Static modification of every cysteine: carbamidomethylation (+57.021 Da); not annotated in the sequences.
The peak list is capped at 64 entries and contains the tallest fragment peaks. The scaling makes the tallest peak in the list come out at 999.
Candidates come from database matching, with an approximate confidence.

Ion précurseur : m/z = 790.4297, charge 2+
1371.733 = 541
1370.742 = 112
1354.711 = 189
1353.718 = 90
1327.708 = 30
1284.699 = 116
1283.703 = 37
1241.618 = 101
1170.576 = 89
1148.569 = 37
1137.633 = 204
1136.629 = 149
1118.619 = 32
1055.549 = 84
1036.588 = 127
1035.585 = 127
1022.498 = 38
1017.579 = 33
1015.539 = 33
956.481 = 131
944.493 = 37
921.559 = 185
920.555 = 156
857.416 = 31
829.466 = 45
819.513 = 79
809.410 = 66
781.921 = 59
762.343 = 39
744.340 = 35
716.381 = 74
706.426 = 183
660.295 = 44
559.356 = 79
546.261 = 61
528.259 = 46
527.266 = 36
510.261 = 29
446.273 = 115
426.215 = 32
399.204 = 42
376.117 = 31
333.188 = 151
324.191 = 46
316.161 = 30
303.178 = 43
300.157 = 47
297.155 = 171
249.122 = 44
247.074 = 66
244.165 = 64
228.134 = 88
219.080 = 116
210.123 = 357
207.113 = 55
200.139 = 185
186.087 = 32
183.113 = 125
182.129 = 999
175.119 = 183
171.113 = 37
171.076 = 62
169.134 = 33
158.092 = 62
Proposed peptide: QVS(-18.01)FTDTIFIIGTR
Est. probability: 75%
Close rivals: other [25%]
Matched peaks: y(1) = 175.119; y(3) = 333.188; y(4) = 446.273; y(5) = 559.356; y(6) = 706.426; y(7) = 819.513; y(8) = 920.555; y(9) = 1035.585; y(10) = 1136.629; y(11) = 1283.703; b(2) = 228.134; b(3) = 297.155; b(6) = 660.295; y(1)-NH3 = 158.092; y(3)-NH3 = 316.161; y(9)-H2O = 1017.579; y(10)-H2O = 1118.619; b(2)-H2O = 210.123; b(4)-H2O = 426.215; b(5)-H2O = 527.266; a(2) = 200.139; parent-NH3++ = 781.921; y(9) M+1 = 1036.588; y(10) M+1 = 1137.633

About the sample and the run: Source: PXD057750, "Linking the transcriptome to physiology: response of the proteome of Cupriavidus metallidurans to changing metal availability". The specimen is from Cupriavidus metallidurans CH34. Cupriavidus metallidurans CH34 and its plasmid-free derivative AE104 were challenged with a toxic metal mix or starved of metals with EDTA and compared with untreated controls. Label-free bottom-up proteomics measured the proteome changes after 3 hours (1.5 cell duplications), in soluble and membrane fractions. The sample: medium: Tris-buffered mineral salt medium with sodium gluconate. Proteins were subjected to digestion with trypsin. Precursors were fragmented using HCD; instrument: Orbitrap Exploris 480.